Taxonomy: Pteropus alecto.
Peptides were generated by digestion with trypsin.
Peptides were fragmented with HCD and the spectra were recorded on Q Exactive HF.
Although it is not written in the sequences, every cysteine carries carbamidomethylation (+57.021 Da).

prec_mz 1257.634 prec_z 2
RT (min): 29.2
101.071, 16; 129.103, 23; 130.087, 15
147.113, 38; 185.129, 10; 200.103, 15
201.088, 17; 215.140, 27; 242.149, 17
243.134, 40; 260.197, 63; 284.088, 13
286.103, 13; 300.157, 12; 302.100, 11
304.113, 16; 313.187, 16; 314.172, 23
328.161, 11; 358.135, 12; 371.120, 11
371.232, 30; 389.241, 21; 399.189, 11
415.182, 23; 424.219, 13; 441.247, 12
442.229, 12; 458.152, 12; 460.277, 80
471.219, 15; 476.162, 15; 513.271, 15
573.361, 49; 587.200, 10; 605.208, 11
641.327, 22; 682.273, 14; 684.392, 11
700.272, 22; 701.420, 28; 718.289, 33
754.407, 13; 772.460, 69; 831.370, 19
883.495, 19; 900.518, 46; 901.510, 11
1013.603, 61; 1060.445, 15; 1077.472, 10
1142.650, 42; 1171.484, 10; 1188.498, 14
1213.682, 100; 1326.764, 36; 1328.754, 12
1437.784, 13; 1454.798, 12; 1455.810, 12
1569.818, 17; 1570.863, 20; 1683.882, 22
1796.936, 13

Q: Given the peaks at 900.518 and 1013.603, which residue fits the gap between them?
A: Between the peaks lies a gap of 113.085, matching leucine or isoleucine (L/I), for which the residue mass is 113.084.

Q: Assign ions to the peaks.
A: y(1) +K = 147.113, y(2) +L = 260.197, y(3) +E = 389.241, y(4) +A = 460.277, y(5) +I = 573.361, y(6) +Q = 701.420, y(7) +A = 772.460, y(8) +Q = 900.518, y(9) +L = 1013.603, y(10) +E = 1142.650, y(11) +A = 1213.682, y(12) +I = 1326.764, y(15) +NDQ = 1683.882, b(2) +LE = 243.134, b(3) +G = 300.157, b(4) +D = 415.182, b(7) +STD = 718.289, b(8) +L = 831.370, b(10) +ND = 1060.445, b(11) +Q = 1188.498, y(1)-H2O = 129.103, y(1)-NH3 = 130.087, y(3)-H2O = 371.232, y(6)-NH3 = 684.392, y(8)-NH3 = 883.495, y(13)-NH3 = 1437.784, b(7)-H2O = 700.272, b(11)-NH3 = 1171.484, a(2) = 215.140, int IA = 185.129, int QA = 200.103, int AE = 201.088, int QI = 242.149, int EGD-H2O = 284.088, int DST-H2O = 286.103, int EGD = 302.100, int DST = 304.113, int QIA = 313.187, int IAE = 314.172, int QAQ = 328.161, int NDQ = 358.135, int LQAQ = 441.247, int QIAE = 442.229, int LNDQ = 471.219, imm. Q = 101.071

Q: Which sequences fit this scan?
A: LEGDSTDLNDQIAELQAQIAELK
Confidence in the match: very high, 99%

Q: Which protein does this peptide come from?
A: Myosin-9 (PAL_GLEAN10015410, L5KG11), residues 1074 to 1096.

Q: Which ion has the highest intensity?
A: At m/z 1213.682: y(11), corresponding to the last 11 residues (AELQAQIAELK), charge 1+.

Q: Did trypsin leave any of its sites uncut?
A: Missed cleavages: none.

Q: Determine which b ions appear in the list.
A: b2, b3, b4, b7, b8, b10 and b11.